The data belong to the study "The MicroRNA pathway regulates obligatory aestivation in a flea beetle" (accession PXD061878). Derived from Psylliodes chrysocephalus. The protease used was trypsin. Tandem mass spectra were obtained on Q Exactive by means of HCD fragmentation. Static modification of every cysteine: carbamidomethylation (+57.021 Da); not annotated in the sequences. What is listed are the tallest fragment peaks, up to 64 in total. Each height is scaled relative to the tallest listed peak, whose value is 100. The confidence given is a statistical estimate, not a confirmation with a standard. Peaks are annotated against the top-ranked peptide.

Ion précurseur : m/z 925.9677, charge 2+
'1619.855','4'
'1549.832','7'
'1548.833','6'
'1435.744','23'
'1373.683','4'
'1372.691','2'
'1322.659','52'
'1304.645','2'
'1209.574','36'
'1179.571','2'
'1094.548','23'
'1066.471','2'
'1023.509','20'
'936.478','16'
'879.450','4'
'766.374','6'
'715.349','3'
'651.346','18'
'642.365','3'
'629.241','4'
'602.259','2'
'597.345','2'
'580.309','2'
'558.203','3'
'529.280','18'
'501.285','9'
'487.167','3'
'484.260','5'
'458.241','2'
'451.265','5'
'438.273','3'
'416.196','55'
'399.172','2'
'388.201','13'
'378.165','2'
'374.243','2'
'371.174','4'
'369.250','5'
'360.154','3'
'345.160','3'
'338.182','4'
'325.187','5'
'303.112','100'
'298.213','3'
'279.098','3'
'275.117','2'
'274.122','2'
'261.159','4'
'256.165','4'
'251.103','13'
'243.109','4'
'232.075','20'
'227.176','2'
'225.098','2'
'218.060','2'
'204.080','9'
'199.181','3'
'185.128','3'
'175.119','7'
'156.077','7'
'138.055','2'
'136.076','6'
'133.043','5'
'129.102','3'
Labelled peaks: y(1)+ +R = 175.119; y(2)+ +Y = 338.182; y(3)+ +L = 451.265; y(4)+ +E = 580.309; y(5)+ +A = 651.346; y(6)+ +D = 766.374; y(7)+ +L = 879.450; y(8)+ +G = 936.478; y(9)+ +S = 1023.509; y(10)+ +A = 1094.548; y(11)+ +D = 1209.574; y(12)+ +L = 1322.659; y(13)+ +I = 1435.744; y(14)+ +L = 1548.833; y(15)+ +A = 1619.855; b(2)+ +CA = 232.075; b(3)+ +A = 303.112; b(4)+ +L = 416.196; b(5)+ +I = 529.280; b(6)+ +L = 642.365; y(12)-H2O+ = 1304.645; a(1)+ = 133.043; a(2)+ = 204.080; a(3)+ = 275.117; a(4)+ = 388.201; a(5)+ = 501.285; AL internal = 185.128; LI-CO internal = 199.181; LI internal = 227.176; AAL internal = 256.165; ALI internal = 298.213; AALI internal = 369.250; imm Y = 136.076; y(14)+ 13C = 1549.832
Proposed sequence: CAALILDASGLDAELYR (prob. 99%)
Formula: C80H131N21O27S
Mass error: -1.9 ppm
Backbone bonds with an ion: 15 of 16
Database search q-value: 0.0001
Protein's organism: Psylliodes chrysocephalus
Neutral mass: 1849.921 Da